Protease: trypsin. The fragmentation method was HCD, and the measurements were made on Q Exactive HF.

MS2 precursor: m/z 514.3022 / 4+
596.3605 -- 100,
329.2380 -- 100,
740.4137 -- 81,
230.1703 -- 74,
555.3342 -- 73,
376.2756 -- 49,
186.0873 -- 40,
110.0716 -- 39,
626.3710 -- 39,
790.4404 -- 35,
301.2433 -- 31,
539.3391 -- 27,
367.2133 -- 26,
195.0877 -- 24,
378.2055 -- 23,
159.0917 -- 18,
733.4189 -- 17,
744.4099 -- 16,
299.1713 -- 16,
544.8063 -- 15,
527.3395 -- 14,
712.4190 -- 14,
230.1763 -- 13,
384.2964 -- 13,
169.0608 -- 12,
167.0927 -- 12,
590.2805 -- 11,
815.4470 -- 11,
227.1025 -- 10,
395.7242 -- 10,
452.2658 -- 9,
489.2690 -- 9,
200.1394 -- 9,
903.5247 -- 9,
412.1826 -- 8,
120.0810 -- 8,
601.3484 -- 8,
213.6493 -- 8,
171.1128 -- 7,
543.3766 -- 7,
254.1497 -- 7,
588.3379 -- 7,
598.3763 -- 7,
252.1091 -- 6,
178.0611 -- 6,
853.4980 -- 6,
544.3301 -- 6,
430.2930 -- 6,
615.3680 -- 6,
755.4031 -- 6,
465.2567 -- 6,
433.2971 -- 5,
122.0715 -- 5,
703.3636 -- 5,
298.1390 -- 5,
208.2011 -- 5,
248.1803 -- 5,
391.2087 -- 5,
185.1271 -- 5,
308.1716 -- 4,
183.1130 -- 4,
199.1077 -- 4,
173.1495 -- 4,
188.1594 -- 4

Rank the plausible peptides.
(tmt)-VPEANILGQIGHGYK(tmt) [99%]

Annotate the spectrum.
y1	376.2756
y2	539.3391
y3	596.3605
y4	733.4189
y4²⁺	367.2133
y5	790.4404
y5²⁺	395.7242
y6	903.5247
y6²⁺	452.2658
y8²⁺	544.8063
y9²⁺	601.3484
b1	329.2380
b3	555.3342
b4	626.3710
b5	740.4137
b6	853.4980
a1	301.2433
a3	527.3395
a4	598.3763
a5	712.4190
GH-CO internal	167.0927
LG internal	171.1128
AN internal	186.0873
GH internal	195.0877
PE-CO internal	199.1077
PE internal	227.1025
GHG internal	252.1091
PEA internal	298.1390
ANI internal	299.1713
IGH internal	308.1716
PEAN internal	412.1826
H immonium	110.0716
tag ion	230.1703

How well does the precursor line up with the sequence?
A theoretical m/z of 514.3004 puts the error at +3.4 ppm.

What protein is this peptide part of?
Short/branched chain specific acyl-CoA dehydrogenase, mitochondrial (ACADSB, P45954), residues 270 to 284.

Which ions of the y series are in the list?
y1, y2, y3, y4, y5, y6, y8 and y9.